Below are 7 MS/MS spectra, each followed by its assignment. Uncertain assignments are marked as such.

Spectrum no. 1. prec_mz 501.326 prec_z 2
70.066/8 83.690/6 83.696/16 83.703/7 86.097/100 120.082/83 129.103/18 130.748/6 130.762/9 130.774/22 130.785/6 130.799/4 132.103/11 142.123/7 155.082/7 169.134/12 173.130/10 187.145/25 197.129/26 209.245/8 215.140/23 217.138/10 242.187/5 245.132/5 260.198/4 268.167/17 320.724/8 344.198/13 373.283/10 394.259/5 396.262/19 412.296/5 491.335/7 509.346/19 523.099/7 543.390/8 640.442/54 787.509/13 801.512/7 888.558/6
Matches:
  ITFPGIKLI - 90%
Backbone bonds with an ion: 6 of 8 | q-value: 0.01 | Protein: Large neutral amino acids transporter small subunit 3 (SLC43A1, O75387) | Organism: Homo sapiens
Assigned peaks:
132.10,y1
373.28,y3
543.39,y5
640.44,y6
320.72,y6++
787.51,y7
394.26,y7++
888.56,y8
215.14,b2
197.13,b2-H2O
344.20,b3-H2O
187.15,a2
155.08,internal-PG
242.19,internal-IK
268.17,internal-PGI
396.26,internal-PGIK
412.30,internal-GIKL
509.35,internal-PGIKL
70.07,imm. P
86.10,imm. L/I
120.08,imm. F

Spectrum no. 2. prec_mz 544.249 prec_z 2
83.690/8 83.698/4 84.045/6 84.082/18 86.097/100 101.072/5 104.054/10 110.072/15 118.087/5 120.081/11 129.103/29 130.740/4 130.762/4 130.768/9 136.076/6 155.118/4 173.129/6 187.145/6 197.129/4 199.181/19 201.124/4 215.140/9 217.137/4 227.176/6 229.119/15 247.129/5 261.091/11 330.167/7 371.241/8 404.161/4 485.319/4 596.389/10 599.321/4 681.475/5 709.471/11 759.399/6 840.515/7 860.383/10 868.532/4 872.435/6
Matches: unidentified

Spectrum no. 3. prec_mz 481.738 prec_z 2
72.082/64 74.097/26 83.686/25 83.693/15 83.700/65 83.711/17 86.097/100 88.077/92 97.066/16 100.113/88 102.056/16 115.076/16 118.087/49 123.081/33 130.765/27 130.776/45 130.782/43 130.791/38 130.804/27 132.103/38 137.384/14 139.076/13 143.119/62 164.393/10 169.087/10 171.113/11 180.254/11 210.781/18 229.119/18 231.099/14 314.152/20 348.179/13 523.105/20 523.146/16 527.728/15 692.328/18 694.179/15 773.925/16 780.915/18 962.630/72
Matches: no peptide assigned

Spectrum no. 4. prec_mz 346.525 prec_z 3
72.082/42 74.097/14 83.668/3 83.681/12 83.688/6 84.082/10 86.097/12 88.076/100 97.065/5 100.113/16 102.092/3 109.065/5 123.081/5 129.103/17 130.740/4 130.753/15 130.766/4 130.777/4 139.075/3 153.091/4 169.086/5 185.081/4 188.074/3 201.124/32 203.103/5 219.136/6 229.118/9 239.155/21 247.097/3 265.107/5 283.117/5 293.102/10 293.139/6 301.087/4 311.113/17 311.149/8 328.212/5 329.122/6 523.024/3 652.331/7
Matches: unknown

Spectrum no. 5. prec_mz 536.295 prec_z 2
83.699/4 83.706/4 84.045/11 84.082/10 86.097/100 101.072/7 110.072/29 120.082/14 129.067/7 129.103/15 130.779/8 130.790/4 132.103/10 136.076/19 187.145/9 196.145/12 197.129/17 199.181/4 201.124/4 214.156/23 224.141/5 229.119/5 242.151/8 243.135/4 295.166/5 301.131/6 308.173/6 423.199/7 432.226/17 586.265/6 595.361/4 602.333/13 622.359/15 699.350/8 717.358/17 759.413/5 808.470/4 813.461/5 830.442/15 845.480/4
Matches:
  QILDGIHYL - 95%
Backbone bonds with an ion: 6 of 8 | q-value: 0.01
Assigned peaks:
132.10,y1
295.17,y2
432.23,y3
602.33,y5
717.36,y6
830.44,y7
242.15,b2
699.35,y6-H2O
224.14,b2-H2O
622.36,b6-H2O
759.41,b7-H2O
101.07,a1
214.16,a2
201.12,internal-LD-CO
229.12,internal-LD
301.13,internal-HY
308.17,internal-GIH
423.20,internal-DGIH
84.05,imm. Q-NH3
86.10,imm. L/I
110.07,imm. H
136.08,imm. Y

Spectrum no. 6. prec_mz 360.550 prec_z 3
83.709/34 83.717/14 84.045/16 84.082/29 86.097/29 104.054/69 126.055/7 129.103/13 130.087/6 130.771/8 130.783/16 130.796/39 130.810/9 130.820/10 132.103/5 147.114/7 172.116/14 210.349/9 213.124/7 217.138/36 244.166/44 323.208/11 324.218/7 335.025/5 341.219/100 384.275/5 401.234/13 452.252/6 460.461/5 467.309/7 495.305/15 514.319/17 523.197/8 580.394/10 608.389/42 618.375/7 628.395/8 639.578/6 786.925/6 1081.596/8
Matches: no reliable match

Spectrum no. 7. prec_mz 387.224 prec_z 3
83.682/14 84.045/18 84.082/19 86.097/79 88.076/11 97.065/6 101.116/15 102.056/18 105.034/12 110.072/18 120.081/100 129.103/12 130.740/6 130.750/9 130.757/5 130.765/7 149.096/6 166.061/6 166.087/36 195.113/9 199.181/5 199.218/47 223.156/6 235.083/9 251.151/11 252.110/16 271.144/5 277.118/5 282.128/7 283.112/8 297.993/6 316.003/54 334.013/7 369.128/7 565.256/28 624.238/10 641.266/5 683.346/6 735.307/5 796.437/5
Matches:
  IHLIEEHRL - 20%
  TTVALGSLTSIP - 5%
Assigned peaks (best match):
683.35,y5
796.44,y6
251.15,b2
223.16,a2
84.05,imm. E-H2O
86.10,imm. L/I
102.06,imm. E
110.07,imm. H

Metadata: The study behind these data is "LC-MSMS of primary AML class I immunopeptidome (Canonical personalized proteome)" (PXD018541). Species sampled: Homo sapiens. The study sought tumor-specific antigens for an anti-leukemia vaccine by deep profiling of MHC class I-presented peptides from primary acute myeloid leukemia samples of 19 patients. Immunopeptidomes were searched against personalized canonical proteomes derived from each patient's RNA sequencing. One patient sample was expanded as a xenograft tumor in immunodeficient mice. About 98 million thawed leukemic blasts were snap-frozen. MHC class I peptides were immunopurified and analysed by label-free LC-MS/MS on a Q Exactive HF, mostly in two technical replicates per sample. Was there a digestion step? No, the peptides were measured without protease treatment. Instrument for these spectra: Q Exactive HF.